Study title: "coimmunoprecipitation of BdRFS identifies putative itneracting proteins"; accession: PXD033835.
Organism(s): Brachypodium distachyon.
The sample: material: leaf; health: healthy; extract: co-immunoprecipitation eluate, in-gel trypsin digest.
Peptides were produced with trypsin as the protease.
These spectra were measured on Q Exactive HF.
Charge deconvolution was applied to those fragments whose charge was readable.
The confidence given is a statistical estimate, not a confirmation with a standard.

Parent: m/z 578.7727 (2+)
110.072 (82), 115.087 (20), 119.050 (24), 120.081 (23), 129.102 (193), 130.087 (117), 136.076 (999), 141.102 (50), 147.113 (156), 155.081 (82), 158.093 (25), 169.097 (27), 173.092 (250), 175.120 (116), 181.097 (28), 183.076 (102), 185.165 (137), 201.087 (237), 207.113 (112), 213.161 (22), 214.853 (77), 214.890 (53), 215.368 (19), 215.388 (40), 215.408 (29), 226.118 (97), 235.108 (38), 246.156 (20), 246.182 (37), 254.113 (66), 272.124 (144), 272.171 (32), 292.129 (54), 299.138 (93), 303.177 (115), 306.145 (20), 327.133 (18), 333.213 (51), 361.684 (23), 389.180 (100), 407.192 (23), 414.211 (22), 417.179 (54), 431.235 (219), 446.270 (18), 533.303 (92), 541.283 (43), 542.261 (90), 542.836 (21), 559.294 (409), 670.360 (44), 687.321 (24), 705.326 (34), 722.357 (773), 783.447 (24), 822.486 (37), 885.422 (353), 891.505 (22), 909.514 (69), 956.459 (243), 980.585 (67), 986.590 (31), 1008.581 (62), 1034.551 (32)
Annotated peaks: 175.12 (y1 +R), 246.16 (y2 +A), 303.18 (y3 +G), 431.24 (y4 +Q), 559.29 (y5 +Q), 722.36 (y6 +Y), 361.68 (y6 2+), 885.42 (y7 +Y), 956.46 (y8 +A), 201.09 (b2 +EA), 272.12 (b3 +A), 158.09 (y1-NH3), 414.21 (y4-NH3), 705.33 (y6-NH3), 183.08 (b2-H2O), 254.11 (b3-H2O), 417.18 (b4-H2O), 173.09 (a2), 207.11 (internal AY-CO), 235.11 (internal AY), 292.13 (internal YQ), 299.14 (internal YY-CO), 306.15 (internal AAY), 327.13 (internal YY), 136.08 (Y immonium)
What it could be:
  EAAYYQQGAR | 99%
Chemical formula: C50H73N15O17
Backbone bonds with an ion: 8 of 9
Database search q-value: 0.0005
Taxon: Brachypodium distachyon
Precursor neutral mass: 1155.531 Da